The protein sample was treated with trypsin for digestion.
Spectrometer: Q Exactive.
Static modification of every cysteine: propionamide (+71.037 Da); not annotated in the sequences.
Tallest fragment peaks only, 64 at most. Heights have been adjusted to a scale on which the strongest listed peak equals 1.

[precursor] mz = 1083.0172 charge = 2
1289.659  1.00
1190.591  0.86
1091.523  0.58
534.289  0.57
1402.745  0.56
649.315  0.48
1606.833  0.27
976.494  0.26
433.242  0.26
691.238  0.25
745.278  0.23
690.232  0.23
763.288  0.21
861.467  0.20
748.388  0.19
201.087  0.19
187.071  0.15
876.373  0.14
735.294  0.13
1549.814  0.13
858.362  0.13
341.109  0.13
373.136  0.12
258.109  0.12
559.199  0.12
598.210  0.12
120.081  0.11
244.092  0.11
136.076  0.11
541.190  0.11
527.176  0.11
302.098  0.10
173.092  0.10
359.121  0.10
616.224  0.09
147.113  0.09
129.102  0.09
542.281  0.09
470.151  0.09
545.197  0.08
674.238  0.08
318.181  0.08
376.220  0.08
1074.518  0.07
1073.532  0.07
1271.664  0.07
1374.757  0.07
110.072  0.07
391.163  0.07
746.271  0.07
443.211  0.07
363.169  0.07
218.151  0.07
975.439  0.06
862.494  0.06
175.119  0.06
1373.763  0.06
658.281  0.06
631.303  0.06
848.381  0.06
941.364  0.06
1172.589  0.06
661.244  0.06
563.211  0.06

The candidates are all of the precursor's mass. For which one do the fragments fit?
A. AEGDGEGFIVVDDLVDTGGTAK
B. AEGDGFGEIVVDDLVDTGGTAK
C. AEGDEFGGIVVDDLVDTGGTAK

The answer is A, AEGDGEGFIVVDDLVDTGGTAK.

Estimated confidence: near certain
Fragment matches: 120.081 (immonium F), 129.102 (y1-H2O), 147.113 (y1), 173.092 (a2), 187.071 (int. EG), 201.087 (b2), 218.151 (y2), 244.092 (int. GEG), 258.109 (b3), 302.098 (int. EGD), 318.181 (int. GFI), 359.121 (int. EGDG), 373.136 (b4), 376.220 (y4), 391.163 (int. GEGF), 433.242 (y5), 443.211 (int. VDDL), 534.289 (y6), 541.190 (b6-H2O), 559.199 (b6), 598.210 (b7-H2O), 616.224 (b7), 631.303 (y7-H2O), 649.315 (y7), 735.294 (a8), 745.278 (b8-H2O), 748.388 (y8), 763.288 (b8), 848.381 (a9), 858.362 (b9-H2O), 861.467 (y9), 876.373 (b9), 975.439 (b10), 976.494 (y10), 1074.518 (b11), 1091.523 (y11), 1172.589 (y12-H2O), 1190.591 (y12), 1289.659 (y13), 1402.745 (y14), 1549.814 (y15), 1606.833 (y16)